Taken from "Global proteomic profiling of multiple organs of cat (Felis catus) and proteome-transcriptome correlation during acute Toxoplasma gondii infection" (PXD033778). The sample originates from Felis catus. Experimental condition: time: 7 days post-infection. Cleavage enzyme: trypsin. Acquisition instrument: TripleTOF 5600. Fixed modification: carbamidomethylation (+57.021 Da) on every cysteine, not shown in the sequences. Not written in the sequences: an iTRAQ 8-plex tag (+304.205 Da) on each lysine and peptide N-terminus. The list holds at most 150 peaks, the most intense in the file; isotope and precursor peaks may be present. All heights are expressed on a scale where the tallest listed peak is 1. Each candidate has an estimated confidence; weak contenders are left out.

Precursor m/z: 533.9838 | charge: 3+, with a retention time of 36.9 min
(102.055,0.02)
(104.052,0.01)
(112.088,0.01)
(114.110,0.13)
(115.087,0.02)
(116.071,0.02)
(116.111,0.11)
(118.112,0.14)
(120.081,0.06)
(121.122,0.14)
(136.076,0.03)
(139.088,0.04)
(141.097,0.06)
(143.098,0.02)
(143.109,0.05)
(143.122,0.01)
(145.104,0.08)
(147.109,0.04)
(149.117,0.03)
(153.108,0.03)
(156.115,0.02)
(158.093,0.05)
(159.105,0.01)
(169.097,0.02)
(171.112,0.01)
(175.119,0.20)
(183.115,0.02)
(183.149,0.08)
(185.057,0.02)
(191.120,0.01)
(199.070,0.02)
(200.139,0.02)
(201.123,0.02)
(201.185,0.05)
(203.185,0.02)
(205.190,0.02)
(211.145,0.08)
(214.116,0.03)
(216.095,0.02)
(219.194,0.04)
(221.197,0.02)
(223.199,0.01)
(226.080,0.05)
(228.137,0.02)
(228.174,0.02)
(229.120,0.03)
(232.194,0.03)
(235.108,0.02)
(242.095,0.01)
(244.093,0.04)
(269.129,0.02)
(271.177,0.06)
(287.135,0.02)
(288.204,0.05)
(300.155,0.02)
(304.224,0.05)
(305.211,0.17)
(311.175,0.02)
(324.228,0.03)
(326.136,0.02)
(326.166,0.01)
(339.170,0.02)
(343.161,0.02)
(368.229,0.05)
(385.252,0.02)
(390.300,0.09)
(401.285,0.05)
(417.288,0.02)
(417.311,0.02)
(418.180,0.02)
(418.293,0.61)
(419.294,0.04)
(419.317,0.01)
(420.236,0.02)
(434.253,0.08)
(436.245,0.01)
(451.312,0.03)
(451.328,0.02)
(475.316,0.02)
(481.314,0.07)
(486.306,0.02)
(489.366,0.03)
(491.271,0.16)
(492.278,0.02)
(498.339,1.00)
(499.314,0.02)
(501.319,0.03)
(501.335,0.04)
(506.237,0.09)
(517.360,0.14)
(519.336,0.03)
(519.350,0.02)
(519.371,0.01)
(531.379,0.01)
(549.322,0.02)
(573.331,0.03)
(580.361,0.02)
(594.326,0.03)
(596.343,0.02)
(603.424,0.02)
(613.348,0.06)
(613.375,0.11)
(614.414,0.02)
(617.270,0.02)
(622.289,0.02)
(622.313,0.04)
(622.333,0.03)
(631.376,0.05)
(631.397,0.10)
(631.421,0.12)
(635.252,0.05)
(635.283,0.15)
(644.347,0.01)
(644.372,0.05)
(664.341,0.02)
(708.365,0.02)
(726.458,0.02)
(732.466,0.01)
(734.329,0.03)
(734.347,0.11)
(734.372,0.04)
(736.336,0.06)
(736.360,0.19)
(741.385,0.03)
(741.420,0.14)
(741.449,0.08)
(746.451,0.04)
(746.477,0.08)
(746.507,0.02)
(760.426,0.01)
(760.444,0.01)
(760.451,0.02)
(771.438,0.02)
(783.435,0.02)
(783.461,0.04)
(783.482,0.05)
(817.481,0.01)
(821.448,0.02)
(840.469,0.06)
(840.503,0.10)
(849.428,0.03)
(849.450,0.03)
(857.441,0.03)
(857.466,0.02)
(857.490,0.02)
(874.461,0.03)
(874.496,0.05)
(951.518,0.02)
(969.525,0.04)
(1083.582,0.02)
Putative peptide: IVNEGGIDPLLR
Estimated probability: 99%
PTMs: only the fixed ones
Molecular formula: C64[13C]7H122N19[15N]O21
Monoisotopic mass: 1598.9299 Da
Intensity explained: 51%
Backbone bonds with an ion: 11 of 11
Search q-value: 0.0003
Stretches of unproven order: none
Assignments:
498.34	y4
418.29	b1
175.12	y1
305.21	intact tag
118.11	reporter
517.36	b2
121.12	reporter
114.11	reporter
116.11	reporter
613.38	y5
840.50	y8
631.40	b3
390.30	a1
211.15	internal PL
183.15	internal PL-CO
481.31	y4-NH3
271.18	y2-NH3
874.50	b6
401.29	y3
158.09	y1-NH3
288.20	y2
783.48	y7
419.29	b1 M+1
969.53	y9
244.09	internal NE
229.12	internal ID
324.23	internal PLL
489.37	a2
343.16	internal VNE
857.47	b6-NH3
726.46	y6
951.52	y9-H2O
596.34	y5-NH3
603.42	a3
102.06	imm. E
760.45	b4
1083.58	y10
201.12	internal ID-CO
817.48	b5
171.11	internal GI
112.09	imm. R-NH3